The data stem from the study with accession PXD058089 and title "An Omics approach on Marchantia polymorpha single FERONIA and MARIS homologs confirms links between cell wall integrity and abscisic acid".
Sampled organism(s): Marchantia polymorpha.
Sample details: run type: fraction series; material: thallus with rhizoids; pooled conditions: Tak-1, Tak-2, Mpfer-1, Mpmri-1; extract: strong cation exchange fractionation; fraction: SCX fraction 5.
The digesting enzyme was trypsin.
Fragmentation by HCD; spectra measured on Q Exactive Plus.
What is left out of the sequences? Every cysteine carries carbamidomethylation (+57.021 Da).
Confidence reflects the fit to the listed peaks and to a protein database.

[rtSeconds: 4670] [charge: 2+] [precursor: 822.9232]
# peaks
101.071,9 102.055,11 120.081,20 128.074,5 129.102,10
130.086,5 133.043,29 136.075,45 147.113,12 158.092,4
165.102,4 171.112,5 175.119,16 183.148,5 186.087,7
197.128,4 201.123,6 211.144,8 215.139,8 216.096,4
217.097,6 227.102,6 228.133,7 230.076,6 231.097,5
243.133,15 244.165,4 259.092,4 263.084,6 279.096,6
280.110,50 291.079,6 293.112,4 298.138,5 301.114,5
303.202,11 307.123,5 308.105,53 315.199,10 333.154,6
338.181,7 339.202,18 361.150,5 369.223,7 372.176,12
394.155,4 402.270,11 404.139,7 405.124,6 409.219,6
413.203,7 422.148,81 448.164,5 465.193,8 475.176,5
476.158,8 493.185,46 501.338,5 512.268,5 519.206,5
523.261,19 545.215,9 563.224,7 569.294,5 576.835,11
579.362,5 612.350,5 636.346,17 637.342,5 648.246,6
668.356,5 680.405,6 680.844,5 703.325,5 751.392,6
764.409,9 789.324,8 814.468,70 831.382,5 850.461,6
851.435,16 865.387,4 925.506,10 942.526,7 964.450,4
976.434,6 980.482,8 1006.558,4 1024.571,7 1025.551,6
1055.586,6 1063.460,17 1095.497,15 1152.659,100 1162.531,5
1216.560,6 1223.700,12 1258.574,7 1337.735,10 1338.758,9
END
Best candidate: CFNAPLQPSEVVGVK, confident
Precursor error: -1.4 ppm | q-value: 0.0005 | From protein: Mitochondrial Rho GTPase (AXG93_4530s1130, A0A176VVL6) | Residues: 218-232 | Precursor neutral mass: 1643.832 Da
Fragment matches:
imm(Q)	101.071
imm(E)	102.055
imm(F)	120.081
y1-H2O	129.102
y1-NH3	130.086
a1	133.043
y1	147.113
internal NA-CO	158.092
internal PL-CO	183.148
internal NA	186.087
internal PL	211.144
a2	280.110
y3	303.202
b2	308.105
internal FNA	333.154
internal PLQ	339.202
a3	394.155
y4	402.270
b3-H2O	404.139
b3-NH3	405.124
internal PSEV	413.203
b3	422.148
a4	465.193
b4-H2O	475.176
b4-NH3	476.158
b4	493.185
y5	501.338
internal PSEVV	512.268
internal PSEVVG	569.294
y11++	576.835
y12++	612.350
b6	703.325
y8	814.468
b7	831.382
y9-NH3	925.506
y9	942.526
y11	1152.659
y12	1223.700
y13	1337.735